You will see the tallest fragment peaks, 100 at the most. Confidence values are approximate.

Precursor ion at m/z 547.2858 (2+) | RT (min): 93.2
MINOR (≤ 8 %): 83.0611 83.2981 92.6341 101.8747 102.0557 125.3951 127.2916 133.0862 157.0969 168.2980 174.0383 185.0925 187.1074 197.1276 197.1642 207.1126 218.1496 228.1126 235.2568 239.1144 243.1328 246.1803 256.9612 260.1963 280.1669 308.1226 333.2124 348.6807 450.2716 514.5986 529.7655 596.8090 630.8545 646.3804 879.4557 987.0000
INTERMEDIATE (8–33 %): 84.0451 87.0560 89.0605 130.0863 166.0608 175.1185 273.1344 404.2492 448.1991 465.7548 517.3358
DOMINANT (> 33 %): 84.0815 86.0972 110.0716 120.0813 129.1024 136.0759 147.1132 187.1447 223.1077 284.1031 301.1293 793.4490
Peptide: YHFEIASVK - 0.99
Calculated monoisotopic mass: 1092.5604 Da
Precursor mass error: -3.1 ppm
Bonds covered: 8 of 8
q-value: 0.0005
From protein: Glycine--tRNA ligase alpha subunit (glyQ, A0ABD7CCQ7)
Location: 204-212
Organism: Helicobacter pylori
Stretches of unproven order: none
Interpreted peaks: {"84.05": "immonium E-H2O", "84.08": "immonium K-NH3", "86.10": "immonium L/I", "102.06": "immonium E", "110.07": "immonium H", "120.08": "immonium F", "129.10": "y1-H2O", "130.09": "y1-NH3", "136.08": "immonium Y", "147.11": "y1", "187.11": "int. SV", "243.13": "int. EI", "246.18": "y2", "273.13": "a2", "301.13": "b2", "333.21": "y3", "404.25": "y4", "448.20": "b3", "465.75": "y8^2", "517.34": "y5", "646.38": "y6", "793.45": "y7"}

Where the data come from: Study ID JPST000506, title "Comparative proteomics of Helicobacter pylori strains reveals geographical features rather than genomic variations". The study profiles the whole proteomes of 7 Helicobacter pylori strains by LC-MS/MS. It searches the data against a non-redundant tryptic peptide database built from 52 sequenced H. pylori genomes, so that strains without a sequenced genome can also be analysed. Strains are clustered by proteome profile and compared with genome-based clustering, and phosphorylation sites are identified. Sample conditions: organism: Helicobacter pylori. Digested with trypsin.